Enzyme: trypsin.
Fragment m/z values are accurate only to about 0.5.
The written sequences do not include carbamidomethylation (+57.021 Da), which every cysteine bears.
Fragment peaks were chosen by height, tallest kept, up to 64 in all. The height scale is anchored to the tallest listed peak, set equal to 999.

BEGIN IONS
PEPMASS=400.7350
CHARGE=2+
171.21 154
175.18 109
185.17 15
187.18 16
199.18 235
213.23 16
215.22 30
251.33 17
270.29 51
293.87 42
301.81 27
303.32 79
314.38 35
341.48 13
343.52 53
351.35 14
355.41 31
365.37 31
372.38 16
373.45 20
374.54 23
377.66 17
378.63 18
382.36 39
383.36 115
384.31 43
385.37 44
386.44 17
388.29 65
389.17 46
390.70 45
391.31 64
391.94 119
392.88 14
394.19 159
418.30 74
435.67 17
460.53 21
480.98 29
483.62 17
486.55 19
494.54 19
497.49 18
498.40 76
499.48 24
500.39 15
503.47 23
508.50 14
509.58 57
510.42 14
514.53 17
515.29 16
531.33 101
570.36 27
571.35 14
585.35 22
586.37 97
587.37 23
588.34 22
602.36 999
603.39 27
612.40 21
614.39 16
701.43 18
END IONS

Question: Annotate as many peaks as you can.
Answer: 602.36 = y5 | 199.18 = b2 | 171.21 = a2 | 391.94 = prec-H2O++ | 383.36 = b4 | 175.18 = y1 | 531.33 = y4 | 303.32 = y2 | 498.40 = b5 | 418.30 = y3 | 270.29 = b3 | 384.31 = b4 M+1 | 365.37 = b4-H2O | 603.39 = y5 M+1 | 499.48 = b5 M+1 | 585.35 = y5-NH3

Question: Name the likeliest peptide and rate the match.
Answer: VVAIDQR
Confidence in the match: 99%